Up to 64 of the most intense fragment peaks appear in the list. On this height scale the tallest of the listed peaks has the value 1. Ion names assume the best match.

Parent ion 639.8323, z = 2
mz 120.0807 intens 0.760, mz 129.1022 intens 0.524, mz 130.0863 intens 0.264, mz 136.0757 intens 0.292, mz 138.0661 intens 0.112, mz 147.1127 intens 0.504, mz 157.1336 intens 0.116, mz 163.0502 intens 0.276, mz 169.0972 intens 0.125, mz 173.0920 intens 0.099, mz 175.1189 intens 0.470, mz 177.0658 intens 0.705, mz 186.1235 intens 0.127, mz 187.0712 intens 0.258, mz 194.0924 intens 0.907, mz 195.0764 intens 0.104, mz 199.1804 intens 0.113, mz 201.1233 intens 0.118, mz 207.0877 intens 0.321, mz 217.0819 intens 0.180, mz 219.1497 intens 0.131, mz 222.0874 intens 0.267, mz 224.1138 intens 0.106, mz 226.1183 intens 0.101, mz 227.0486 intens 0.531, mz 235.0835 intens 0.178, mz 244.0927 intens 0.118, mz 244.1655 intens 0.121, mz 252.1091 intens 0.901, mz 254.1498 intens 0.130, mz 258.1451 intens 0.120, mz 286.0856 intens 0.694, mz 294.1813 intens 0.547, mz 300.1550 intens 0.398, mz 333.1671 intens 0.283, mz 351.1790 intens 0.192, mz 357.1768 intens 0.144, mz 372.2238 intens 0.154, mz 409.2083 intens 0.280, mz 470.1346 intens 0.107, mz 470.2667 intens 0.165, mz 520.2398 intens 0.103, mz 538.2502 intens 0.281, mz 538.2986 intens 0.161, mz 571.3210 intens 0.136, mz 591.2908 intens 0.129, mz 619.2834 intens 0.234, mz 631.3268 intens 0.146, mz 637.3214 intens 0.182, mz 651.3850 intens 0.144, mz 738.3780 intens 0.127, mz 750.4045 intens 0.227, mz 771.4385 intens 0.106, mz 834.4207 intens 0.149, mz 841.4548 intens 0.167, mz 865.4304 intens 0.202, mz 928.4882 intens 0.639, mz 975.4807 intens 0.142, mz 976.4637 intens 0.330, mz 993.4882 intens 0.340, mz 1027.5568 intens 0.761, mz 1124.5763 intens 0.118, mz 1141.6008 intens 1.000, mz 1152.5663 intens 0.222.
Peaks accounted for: y(1) 175.1189; y(4) 538.2986; y(5) 651.3850; y(6) 841.4548; y(7) 928.4882; y(8) 1027.5568; y(9) 1141.6008; b(2) 252.1091; b(3) 351.1790; y(9)-17 1124.5763; b(2)-17 235.0835; b(3)-18 333.1671; a(2) 224.1138; imm. Y 136.0757
Peptide call: HNVSW(kyn)LYLSR, 90%
Modifications: oxidation to kynurenine on W5
Formula: C58H87N17O16
Calculated monoisotopic mass: 1277.6517 Da
Precursor mass error: -1.3 ppm
Cleavages seen: 7 of 9
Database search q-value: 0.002
Neutral mass: 1277.650 Da
Order not shown by the fragments: Y7-S9

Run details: The analysed material came from Homo sapiens. The sample was digested using trypsin. Instrument: Q Exactive HF; fragmentation: HCD.